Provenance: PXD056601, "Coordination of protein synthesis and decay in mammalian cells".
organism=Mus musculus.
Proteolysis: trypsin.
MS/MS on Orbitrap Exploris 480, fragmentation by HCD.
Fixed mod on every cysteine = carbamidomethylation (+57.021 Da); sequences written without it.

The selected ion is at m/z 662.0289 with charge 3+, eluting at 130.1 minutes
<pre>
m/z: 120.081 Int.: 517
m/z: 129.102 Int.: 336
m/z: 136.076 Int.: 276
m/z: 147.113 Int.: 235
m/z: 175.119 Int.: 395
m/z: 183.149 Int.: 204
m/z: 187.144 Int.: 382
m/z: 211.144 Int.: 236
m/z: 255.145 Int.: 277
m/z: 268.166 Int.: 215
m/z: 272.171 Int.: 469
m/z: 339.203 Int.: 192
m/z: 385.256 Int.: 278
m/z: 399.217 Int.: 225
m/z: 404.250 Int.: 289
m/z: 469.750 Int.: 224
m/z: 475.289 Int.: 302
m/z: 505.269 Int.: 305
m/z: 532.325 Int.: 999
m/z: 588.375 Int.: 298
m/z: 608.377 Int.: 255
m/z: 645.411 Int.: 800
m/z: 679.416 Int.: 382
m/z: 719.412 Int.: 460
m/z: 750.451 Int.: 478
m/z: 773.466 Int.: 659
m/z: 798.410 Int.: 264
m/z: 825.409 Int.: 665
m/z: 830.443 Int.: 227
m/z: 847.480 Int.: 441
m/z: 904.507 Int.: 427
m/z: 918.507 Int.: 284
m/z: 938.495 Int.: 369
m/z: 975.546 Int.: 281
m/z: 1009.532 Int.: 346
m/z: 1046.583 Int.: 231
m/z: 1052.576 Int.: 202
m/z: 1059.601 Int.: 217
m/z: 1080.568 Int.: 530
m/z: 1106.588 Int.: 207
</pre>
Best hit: AEEREPLLAAMQIFLPR - 99%
Formula: C89H146N24O25S | Calculated mass: 1983.0612 Da | Precursor mass error: +1.9 ppm | Cleavages seen: 10 of 16 | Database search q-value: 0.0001 | From protein: Importin-8 (Ipo8, Q7TMY7) | Position in protein: 165-181 | Organism: Mus musculus | Order not shown by the fragments: A1-L7
Matched peaks: 120.08 [F immonium], 175.12 [y1], 183.15 [internal PL-28], 211.14 [internal PL], 255.15 [y2-17], 272.17 [y2], 385.26 [y3], 469.75 [b8(2+)], 505.27 [b9(2+)], 532.33 [y4], 645.41 [y5], 773.47 [y6], 825.41 [b7], 904.51 [y7], 938.50 [b8], 975.55 [y8], 1009.53 [b9], 1046.58 [y9], 1052.58 [a10], 1080.57 [b10]